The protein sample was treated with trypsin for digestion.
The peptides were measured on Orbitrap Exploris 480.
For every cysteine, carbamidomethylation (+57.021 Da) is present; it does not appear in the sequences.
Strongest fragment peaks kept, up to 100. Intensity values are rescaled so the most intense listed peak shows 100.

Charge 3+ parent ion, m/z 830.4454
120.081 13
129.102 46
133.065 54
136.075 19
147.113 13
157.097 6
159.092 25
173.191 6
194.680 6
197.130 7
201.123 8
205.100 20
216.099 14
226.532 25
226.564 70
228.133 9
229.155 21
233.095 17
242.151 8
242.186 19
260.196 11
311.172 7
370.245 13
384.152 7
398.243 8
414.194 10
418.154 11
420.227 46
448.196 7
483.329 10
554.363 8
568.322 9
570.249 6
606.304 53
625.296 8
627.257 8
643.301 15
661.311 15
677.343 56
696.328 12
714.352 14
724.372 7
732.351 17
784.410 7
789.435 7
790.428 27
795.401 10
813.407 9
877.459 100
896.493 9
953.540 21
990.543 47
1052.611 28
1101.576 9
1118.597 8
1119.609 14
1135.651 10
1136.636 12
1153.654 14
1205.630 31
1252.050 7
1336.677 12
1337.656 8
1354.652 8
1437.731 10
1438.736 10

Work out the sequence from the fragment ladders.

The 3+ precursor at m/z 830.4454 corresponds to a neutral mass of 2488.314 Da.

y ladder (C-terminus first), start = water + proton (19.018):
y1 147.113: +128.095 = K
y2 260.196: +113.083 = L/I
y3 420.227: +160.031 = C(+57.02)
y4 606.304: +186.077 = W
y5 677.343: +71.039 = A
y6 790.428: +113.085 = L/I
y7 877.459: +87.031 = S
y8 990.543: +113.084 = L/I
y9 1118.597: +128.054 = Q
y10 1205.630: +87.033 = S
y11 1336.677: +131.047 = M
y12 1437.731: +101.054 = T
Interval from the last y ion to the full peptide (MH+): 1051.59 = a gap, left open

b series, reading in from the N-terminus, initial value a proton (1.007):
b2 242.186: +241.179 = possibly K + L/I (order not shown)
b3 370.245: +128.059 = Q
b4 483.329: +113.084 = L/I
b5 554.363: +71.034 = A
b 953.540: +399.177 = a gap, left open
b 1052.611: +99.071 = V
b 1153.654: +101.043 = T

The steps fix [241.179]QLA[399.177]VTMSQLSLAWCLK, where a mass stands for residues that they leave open. L is written for L/I.

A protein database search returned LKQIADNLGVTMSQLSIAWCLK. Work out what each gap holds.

LK accounts for the 241.179 gap (calc. 241.179).
DNLG accounts for the 399.177 gap (calc. 399.175).
The whole peptide comes to 2488.318 Da, against 2488.314 measured.

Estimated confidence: 0.99
Marked peaks:
877.459  y7
677.343  y5
606.304  y4
990.543  y8
420.227  y3
129.102  y1-H2O
1205.630  y10
1052.611  b10
790.428  y6
159.092  immonium W
953.540  b9
205.100  int(TM-CO)
242.186  b2
233.095  int(TM)
216.099  int(SQ)
1153.654  b11
147.113  y1
370.245  b3
1136.636  b11-NH3
1336.677  y11
418.154  int(AWC)
260.196  y2
1438.736  y12 iso1
1135.651  b11-H2O
483.329  b4
1437.731  y12
1101.576  y9-NH3
568.322  b11-H2O++
228.133  int(NL)
201.123  int(VT)
1118.597  y9
554.363  b5
242.151  int(QI)
157.097  int(GV)